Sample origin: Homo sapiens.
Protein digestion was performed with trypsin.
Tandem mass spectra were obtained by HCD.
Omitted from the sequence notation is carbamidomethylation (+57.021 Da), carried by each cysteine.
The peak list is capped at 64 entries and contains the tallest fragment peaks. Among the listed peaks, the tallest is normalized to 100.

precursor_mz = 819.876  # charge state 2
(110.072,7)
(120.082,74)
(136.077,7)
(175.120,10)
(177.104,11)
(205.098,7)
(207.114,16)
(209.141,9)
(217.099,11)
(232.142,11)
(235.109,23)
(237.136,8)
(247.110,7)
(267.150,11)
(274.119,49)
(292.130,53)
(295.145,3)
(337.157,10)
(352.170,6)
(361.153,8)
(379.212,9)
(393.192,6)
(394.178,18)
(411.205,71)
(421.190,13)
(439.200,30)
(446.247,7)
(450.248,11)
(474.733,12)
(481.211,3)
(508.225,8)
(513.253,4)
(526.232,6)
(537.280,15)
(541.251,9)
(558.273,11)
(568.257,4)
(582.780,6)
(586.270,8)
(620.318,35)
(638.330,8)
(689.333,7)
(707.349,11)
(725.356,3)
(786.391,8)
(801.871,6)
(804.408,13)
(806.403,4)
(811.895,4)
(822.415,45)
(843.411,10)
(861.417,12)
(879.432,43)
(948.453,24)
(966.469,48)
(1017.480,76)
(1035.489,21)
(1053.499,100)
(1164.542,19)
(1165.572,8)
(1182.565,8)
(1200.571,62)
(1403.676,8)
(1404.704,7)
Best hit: FSGFFSSGPSTSAFGR, fairly confident
Molecular formula: C75H103N19O23
Matched intensity: 75%
Source protein: Pleckstrin homology domain-containing family G member 5 (PLEKHG5, O94827)
Taxon: Homo sapiens
Neutral mass: 1637.737 Da
Residues the ladder does not order: F1-S2
Peak annotations:
120.08  F immonium
175.12  y1
177.10  internal GF-CO
205.10  internal GF
207.11  a2
217.10  b2-H2O
232.14  y2
235.11  b2
267.15  internal FF-CO
274.12  b3-H2O
292.13  b3
295.15  internal FF
352.17  internal GFF
379.21  y3
411.21  a4
421.19  b4-H2O
439.20  b4
450.25  y4
474.73  y10-H2O^2
537.28  y5
558.27  a5
568.26  b5-H2O
586.27  b5
620.32  y6-H2O
638.33  y6
707.35  y7-H2O
725.36  y7
804.41  y8-H2O
822.42  y8
879.43  y9
948.45  y10-H2O
966.47  y10
1035.49  y11-H2O
1053.50  y11
1182.57  y12-H2O
1200.57  y12